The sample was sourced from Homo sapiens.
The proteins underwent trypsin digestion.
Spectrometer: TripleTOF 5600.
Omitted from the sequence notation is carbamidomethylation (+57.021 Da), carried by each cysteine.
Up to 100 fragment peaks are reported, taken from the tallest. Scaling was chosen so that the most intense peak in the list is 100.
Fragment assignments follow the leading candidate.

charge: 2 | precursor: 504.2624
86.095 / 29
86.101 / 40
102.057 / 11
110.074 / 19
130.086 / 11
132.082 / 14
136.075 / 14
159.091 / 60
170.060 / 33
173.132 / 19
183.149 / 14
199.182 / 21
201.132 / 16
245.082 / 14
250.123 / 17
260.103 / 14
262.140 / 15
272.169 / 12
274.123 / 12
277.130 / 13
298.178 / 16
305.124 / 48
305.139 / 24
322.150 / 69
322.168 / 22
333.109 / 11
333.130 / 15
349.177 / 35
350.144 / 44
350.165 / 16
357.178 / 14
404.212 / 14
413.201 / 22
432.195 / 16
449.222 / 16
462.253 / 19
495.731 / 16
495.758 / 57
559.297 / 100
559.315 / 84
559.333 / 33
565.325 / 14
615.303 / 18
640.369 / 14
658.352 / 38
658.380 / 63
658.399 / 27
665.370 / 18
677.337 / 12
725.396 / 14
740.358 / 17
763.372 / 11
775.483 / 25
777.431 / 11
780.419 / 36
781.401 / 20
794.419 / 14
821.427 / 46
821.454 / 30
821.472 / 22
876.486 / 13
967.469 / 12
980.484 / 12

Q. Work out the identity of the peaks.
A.
86.095  immonium L/I
130.086  y(1)-NH3
136.075  immonium Y
159.091  immonium W
262.140  y(2)
298.178  internal PLS
322.150  a(2)
349.177  y(3)
350.144  b(2)
449.222  b(3)
462.253  y(4)
495.758  p-NH3²⁺
559.315  y(5)
640.369  y(6)-H2O
658.380  y(6)
821.454  y(7)

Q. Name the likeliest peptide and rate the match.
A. {"WYVPLSDK": "99%"}

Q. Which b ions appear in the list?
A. b2 and b3.